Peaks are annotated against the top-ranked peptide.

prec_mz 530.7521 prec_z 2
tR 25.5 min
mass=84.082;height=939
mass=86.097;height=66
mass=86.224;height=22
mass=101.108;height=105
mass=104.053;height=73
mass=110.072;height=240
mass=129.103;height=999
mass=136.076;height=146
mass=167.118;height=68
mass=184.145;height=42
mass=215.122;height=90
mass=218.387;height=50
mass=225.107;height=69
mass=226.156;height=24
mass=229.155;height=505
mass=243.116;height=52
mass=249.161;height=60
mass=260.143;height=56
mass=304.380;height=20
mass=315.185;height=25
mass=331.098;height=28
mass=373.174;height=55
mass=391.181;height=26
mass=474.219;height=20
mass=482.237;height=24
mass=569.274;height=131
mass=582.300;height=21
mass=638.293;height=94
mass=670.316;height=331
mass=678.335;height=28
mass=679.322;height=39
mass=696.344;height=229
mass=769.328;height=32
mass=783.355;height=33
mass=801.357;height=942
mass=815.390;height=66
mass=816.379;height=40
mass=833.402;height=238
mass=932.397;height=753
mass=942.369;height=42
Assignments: 84.082 -> imm K-17; 101.108 -> a1; 104.053 -> imm M; 136.076 -> imm Y; 243.116 -> b2-17; 260.143 -> b2; 373.174 -> b3-18; 391.181 -> b3; 474.219 -> b4-18; 482.237 -> y4; 569.274 -> y5; 670.316 -> y6; 801.357 -> y7; 932.397 -> y8
Leading candidate: KMMTSSGRY (prob. 0.99)
Modifications: none
Monoisotopic mass: 1059.4841 Da
Intensity explained: 54%
Bond coverage: 5 of 8
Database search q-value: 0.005
From protein: Secernin-3 (SCRN3, Q0VDG4)
Location: 232-240
Neutral mass: 1059.490 Da

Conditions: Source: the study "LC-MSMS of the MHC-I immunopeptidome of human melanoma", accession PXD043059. The sample comes from Homo sapiens. Sample details: extract: MHC class I immunoprecipitated peptides. Undigested sample; no protease applied. Instrument of acquisition: orbitrap.